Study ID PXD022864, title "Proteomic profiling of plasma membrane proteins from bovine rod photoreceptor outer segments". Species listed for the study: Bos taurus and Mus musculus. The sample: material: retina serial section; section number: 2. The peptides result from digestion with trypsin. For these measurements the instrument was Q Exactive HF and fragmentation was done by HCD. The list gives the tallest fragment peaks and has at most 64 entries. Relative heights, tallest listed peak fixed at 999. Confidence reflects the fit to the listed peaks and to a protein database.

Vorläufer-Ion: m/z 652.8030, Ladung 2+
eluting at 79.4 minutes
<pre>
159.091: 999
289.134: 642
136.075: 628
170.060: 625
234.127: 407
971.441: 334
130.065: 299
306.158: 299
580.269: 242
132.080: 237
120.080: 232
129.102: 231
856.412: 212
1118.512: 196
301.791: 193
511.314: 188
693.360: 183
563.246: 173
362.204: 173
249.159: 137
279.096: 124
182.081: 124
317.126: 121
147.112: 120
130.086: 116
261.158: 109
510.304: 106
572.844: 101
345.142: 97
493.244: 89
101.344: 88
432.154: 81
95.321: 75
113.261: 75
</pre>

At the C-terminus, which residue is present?
That is lysine (K).

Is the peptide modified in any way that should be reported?
Yes; dioxidation on W6.

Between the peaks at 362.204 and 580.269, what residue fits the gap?
The interval measures 218.065 and matches tryptophan (W) with dioxidation, residue mass 218.069.

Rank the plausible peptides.
WFDYLW(diox)TNK [0.90]

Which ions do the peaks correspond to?
120.080 = immonium F, 129.102 = y1-H2O+, 130.086 = y1-NH3+, 136.075 = immonium Y, 147.112 = y1+, 159.091 = immonium W, 261.158 = y2+, 279.096 = internal DY, 306.158 = a2+, 362.204 = y3+, 563.246 = y4-NH3+, 580.269 = y4+, 693.360 = y5+, 856.412 = y6+, 971.441 = y7+, 1118.512 = y8+